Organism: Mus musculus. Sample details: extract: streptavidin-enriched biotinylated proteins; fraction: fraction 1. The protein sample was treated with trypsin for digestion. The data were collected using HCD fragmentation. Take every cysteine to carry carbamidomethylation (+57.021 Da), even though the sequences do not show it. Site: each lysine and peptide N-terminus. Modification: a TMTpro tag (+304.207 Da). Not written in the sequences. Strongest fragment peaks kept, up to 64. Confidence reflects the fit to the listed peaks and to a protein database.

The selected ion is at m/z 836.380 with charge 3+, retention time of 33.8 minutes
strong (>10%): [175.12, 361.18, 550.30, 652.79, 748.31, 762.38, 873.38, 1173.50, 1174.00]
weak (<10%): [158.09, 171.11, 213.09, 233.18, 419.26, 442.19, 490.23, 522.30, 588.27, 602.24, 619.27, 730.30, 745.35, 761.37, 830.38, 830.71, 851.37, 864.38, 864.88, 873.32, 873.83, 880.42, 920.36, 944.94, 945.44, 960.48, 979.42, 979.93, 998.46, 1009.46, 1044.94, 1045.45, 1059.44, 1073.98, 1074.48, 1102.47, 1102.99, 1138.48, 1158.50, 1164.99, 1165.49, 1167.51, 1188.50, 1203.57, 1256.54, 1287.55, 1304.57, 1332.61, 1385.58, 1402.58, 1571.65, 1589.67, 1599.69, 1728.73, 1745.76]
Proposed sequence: NMPDPTQDEVRGDEEEGER [confident]
Monoisotopic mass: 2506.1203 Da
Cleavages seen: 12 of 18
Organism: Mus musculus
Peptide ends: one end was not made by the enzyme
Residues whose order the peaks leave open: P3-D4, P5-T6, Q7-D8, V10-R11, G12-D13, G17-E18
Peak assignments: 873.38 [y15++]; 762.38 [b4]; 175.12 [y1]; 748.31 [y6]; 550.30 [b2]; 652.79 [y11++]; 361.18 [y3]; 419.26 [b1]; 588.27 [y10++]; 920.36 [y8]; 864.88 [y15-NH3++]; 830.71 [prec-NH3+++]; 490.23 [y4]; 979.93 [y17++ isotope]; 1074.48 [b16++ isotope]; 880.42 [b13++]; 864.38 [y15-H2O++]; 979.42 [y17++]; 619.27 [y5]; 1203.57 [b8]; 1073.98 [b16++]; 158.09 [y1-NH3]; 1045.45 [y18++ isotope]; 1009.46 [b15++]; 522.30 [a2]; 1059.44 [y9-NH3]; 602.24 [y5-NH3]; 1745.76 [y15]; 1728.73 [y15-NH3]; 830.38 [prec-H2O+++]; 442.19 [int(DPTQ)]; 1044.94 [y18++]; 1158.50 [y10-NH3]; 945.44 [b14++ isotope]; 1304.57 [y11]; 1402.58 [y12-NH3]; 745.35 [b4-NH3]; 1332.61 [b9]; 213.09 [int(PD)]; 730.30 [y6-H2O]; 960.48 [b6]; 1287.55 [y11-NH3]; 944.94 [b14++]